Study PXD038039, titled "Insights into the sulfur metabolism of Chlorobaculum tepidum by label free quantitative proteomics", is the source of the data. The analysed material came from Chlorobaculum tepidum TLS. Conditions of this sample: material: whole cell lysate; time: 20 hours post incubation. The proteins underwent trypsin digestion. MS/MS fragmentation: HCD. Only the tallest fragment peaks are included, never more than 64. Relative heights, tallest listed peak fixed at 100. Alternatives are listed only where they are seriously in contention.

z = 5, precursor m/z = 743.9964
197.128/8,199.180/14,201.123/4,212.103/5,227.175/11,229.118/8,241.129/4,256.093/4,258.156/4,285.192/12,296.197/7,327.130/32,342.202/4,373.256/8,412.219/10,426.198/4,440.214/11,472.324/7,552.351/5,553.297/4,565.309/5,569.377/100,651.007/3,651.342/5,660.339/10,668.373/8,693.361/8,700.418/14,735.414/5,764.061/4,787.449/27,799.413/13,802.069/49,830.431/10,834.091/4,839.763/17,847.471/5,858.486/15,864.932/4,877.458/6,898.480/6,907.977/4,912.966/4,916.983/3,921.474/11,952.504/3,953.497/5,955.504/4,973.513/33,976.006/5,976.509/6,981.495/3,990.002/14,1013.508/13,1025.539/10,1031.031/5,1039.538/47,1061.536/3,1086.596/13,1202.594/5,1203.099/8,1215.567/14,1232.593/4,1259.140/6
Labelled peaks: 373.256 [y3 +VVR], 472.324 [y4 +V], 569.377 [y5 +P], 285.192 [y5²⁺], 700.418 [y6 +M], 787.449 [y7 +S], 858.486 [y8 +A], 973.513 [y9 +D], 1086.596 [y10 +I], 258.156 [b2 +TR], 668.373 [b6], 799.413 [b7 +M], 898.480 [b8 +V], 1013.508 [b9 +D], 1215.567 [b11 +SD], 864.932 [b16²⁺], 921.474 [b17²⁺ +L], 990.002 [b18²⁺ +H], 660.339 [b18³⁺], 1039.538 [b19²⁺ +V], 693.361 [b19³⁺], 1202.594 [b22²⁺ +PND], 802.069 [b22³⁺], 1259.140 [b23²⁺ +I], 839.763 [b23³⁺], 877.458 [b24³⁺ +I], 953.497 [b26³⁺ +ID], 552.351 [y5-NH3], 342.202 [y6-NH3²⁺], 955.504 [y9-H2O], 241.129 [b2-NH3], 651.342 [b6-NH3], 912.966 [b17-NH3²⁺], 981.495 [b18-NH3²⁺], 1031.031 [b19-NH3²⁺], 197.128 [internal-VP], 199.180 [internal-II-CO], 201.123 [internal-DI-CO], 212.103 [internal-PN], 227.175 [internal-II], 229.118 [internal-DI], 296.197 [internal-PVV], 327.130 [internal-PND], 426.198 [internal-VPND], 440.214 [internal-PNDI], 553.297 [internal-PNDII], 1203.099 [b22²⁺ iso1]
Best match: TRPELAMVDSDKGITNLHVPNDIIIDASMPVVVR (99%)
Theoretical neutral mass: 3714.9437 Da
Precursor error: +0.5 ppm
Matched intensity: 88%
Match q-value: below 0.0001
Taxon: Chlorobaculum tepidum
Neutral mass: 3714.946 Da
Residues whose order the peaks leave open: T1-R2, P3-A6, S10-D11, K12-N16, P20-D22, V32-R34